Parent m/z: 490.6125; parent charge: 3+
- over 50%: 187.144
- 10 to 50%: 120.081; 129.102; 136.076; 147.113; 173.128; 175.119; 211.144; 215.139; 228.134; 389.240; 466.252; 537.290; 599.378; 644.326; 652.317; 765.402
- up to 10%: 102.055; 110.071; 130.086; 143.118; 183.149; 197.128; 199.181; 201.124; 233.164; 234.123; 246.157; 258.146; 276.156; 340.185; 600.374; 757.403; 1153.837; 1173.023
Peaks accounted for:
y1 +K	147.113
y2 +E	276.156
y3 +I	389.240
y5 +PL	599.378
b6	644.326
y1-H2O	129.102
y1-NH3	130.086
y2-H2O	258.146
imm(E)	102.055
ID: KLSAEDLNPLIEK
Match probability: 99%
Precursor mass error: +1.3 ppm
Backbone bonds with an ion: 5 of 12
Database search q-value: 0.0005
Source protein: SRP54-type proteins GTP-binding domain-containing protein (CELE_F38A1.8, G4RYA5)
Residues: 326-338
Residues the ladder does not order: K1-D6, L7-N8, P9-L10

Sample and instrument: Source organism: Caenorhabditis elegans. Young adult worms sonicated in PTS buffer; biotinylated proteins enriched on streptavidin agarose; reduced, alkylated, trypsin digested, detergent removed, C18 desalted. The sample: material: whole animals, neuronal proteins labelled by TurboID; genotype: pan-neuronal pkc-1(A160E) gain of function; pan-neuronal TurboID; time: young adult; extract: streptavidin-enriched proteins, total peptides. Peptides were generated by digestion with trypsin. MS/MS on Q Exactive HF, fragmentation by HCD.